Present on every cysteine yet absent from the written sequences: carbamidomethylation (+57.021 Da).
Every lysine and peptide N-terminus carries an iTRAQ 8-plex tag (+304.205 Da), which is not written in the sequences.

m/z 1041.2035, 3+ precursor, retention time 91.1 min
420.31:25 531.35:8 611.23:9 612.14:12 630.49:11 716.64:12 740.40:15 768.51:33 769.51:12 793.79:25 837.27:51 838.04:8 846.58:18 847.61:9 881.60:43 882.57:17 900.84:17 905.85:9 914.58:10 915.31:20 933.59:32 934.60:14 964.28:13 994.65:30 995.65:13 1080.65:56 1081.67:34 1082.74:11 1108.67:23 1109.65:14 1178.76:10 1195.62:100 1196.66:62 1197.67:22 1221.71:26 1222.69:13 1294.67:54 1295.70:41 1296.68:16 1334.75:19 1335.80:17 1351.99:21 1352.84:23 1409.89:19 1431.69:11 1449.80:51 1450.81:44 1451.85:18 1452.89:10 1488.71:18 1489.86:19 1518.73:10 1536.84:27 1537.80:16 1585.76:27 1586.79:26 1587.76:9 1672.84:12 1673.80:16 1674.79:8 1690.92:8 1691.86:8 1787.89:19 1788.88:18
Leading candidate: DGSGFLINLIDSPGHVDFSSEVTAALR [0.99]
Mods: only the fixed ones
Chemical formula: C131[13C]7H217N36[15N]O45
Monoisotopic mass: 3120.6034 Da
Mass error: -4.7 ppm
Backbone bonds with an ion: 18 of 26
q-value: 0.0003
From protein: Elongation factor 2 (Eef2, P05197)
Observed mass: 3120.589 Da
Stretches of unproven order: G2-F5, S20-E21, T23-R27
Labelled peaks: 531.35 = y5; 630.49 = y6; 846.58 = y8; 933.59 = y9; 1080.65 = y10; 1195.62 = y11; 1294.67 = y12; 1431.69 = y13; 716.64 = y13(2+); 1488.71 = y14; 1585.76 = y15; 793.79 = y15(2+); 1672.84 = y16; 837.27 = y16(2+); 1787.89 = y17; 1351.99 = y26(2+); 420.31 = b1; 768.51 = b5; 881.60 = b6; 994.65 = b7; 1108.67 = b8; 1221.71 = b9; 1334.75 = b10; 1449.80 = b11; 1536.84 = b12; 1690.92 = b14; 914.58 = b15(2+); 964.28 = b16(2+); 769.51 = b5+i; 847.61 = y8+i; 882.57 = b6+i; 934.60 = y9+i; 995.65 = b7+i; 1081.67 = y10+i; 1109.65 = b8+i; 1196.66 = y11+i; 1222.69 = b9+i; 1295.70 = y12+i; 1335.80 = b10+i; 1450.81 = b11+i; 1489.86 = y14+i; 1537.80 = b12+i; 1586.79 = y15+i; 1673.80 = y16+i; 1691.86 = b14+i; 1788.88 = y17+i

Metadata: Source species: Rattus rattus. Rat INS-1E insulinoma cells were treated with palmitate or thapsigargin over a time course (0, 4, 16, 24 h) in biological duplicate, each set labelled with iTRAQ 8-plex. The study maps the beta-cell proteome response to lipotoxicity and ER stress. The sample: material: INS-1E insulinoma cells; strain: INS-1E. Proteolytic enzyme: trypsin. These are CID spectra acquired on LTQ Orbitrap Velos. Fragment masses are of low resolution, good to about 0.5 m/z.